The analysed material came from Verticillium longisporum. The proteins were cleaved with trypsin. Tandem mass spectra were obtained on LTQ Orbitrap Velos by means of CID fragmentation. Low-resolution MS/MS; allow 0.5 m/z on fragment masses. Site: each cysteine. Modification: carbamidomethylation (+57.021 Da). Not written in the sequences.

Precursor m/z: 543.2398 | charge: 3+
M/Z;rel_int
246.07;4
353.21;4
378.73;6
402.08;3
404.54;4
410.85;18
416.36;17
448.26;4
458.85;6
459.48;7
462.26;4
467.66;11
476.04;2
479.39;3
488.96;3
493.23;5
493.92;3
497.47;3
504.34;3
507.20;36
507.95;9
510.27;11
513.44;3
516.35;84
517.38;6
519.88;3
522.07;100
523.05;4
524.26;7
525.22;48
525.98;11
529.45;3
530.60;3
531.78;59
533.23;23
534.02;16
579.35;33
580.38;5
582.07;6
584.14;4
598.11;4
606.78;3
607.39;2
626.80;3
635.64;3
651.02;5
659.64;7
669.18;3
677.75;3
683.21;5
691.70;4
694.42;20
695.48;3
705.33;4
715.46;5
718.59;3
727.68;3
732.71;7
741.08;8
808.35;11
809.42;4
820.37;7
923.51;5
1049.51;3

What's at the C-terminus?
K = lysine.

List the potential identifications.
1. M(ox)YHQEDNDYGLVK | very strong, 98%

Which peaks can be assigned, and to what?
{"b6 2+": 410.85, "y4": 416.36, "b3": 448.26, "y8 2+": 462.26, "b7 2+": 467.66, "b8-H2O 2+": 516.35, "b8 2+": 525.22, "y5": 579.35, "y5 isotope": 580.38, "b9 2+": 606.78, "y6": 694.42, "y6 isotope": 695.48, "b5": 705.33, "y7": 808.35, "y7 isotope": 809.42, "b6": 820.37, "y8": 923.51, "b8": 1049.51}

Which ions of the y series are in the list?
y4, y5, y6, y7 and y8.

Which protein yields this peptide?
1,3-beta-glucanosyltransferase (BN1708_001148, A0A0G4MHH6), residues 296 to 308 (shared; other genes: 4).

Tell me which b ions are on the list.
b3, b5, b6, b7, b8 and b9.

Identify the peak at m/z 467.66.
Peak at m/z 467.66, assigned b7 2+: the first 7 residues (MYHQEDN), charge 2+.